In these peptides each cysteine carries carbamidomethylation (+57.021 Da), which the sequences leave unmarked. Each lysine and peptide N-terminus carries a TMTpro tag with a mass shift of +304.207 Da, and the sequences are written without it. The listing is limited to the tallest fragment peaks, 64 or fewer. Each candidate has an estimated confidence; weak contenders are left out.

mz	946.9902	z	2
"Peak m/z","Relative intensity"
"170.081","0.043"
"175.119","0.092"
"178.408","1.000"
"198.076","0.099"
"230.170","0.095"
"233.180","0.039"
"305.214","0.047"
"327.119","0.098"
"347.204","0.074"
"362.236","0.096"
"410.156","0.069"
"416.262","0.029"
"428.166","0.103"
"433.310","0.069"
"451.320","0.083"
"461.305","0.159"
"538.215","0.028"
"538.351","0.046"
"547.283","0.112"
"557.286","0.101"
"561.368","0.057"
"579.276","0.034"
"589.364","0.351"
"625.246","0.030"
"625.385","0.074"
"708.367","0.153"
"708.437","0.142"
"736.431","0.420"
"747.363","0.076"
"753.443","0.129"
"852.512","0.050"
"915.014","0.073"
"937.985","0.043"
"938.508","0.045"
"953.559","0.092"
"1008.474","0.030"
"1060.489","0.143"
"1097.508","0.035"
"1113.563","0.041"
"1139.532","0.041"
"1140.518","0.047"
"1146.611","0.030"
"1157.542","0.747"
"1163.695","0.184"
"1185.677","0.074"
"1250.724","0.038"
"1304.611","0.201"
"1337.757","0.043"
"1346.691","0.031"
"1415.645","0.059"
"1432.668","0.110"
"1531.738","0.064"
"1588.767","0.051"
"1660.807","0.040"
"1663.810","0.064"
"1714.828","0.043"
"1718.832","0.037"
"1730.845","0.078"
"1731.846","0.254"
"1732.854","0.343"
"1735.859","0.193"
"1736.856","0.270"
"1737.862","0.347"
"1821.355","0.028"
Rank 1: GVQFPPSEAEAETAR (prob. 0.99)
Mods: only the fixed ones
Elemental formula: C76[13C]7H130N20[15N]2O28
Theoretical neutral mass: 1891.9600 Da
Protein match: TOM1-like protein 1 (TOM1L1, O75674)
Protein positions: 150-164
Order not shown by the fragments: P6-E8, A9-E10, A11-E12, T13-A14
Ion assignments:
y1 175.12
y3 347.20
y5 547.28
y7 747.36
y10 1060.49
y11 1157.54
y11++ 579.28
y12 1304.61
y13 1432.67
y14 1531.74
b1 362.24
b2 461.31
b3 589.36
b4 736.43
b8 1146.61
b10 1346.69
y11-H2O 1139.53
y11-NH3 1140.52
y13-NH3 1415.65
a2 433.31
a3 561.37
a4 708.44
p-H2O++ 937.99
intact tag 305.21

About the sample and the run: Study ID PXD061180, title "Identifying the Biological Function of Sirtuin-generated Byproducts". This sample is of Homo sapiens origin. Recorded for this sample: strain: HCT116; material: cell lysate; extract: soluble fraction after 48-58 °C heat gradient; multiplexed treatments: water control, O-acetyl-ADP-ribose, ADP-ribose, nicotinamide, NAD, AMP (1 mM each). Peptides were produced with trypsin as the protease. Data were collected with HCD fragmentation on Orbitrap Fusion Lumos.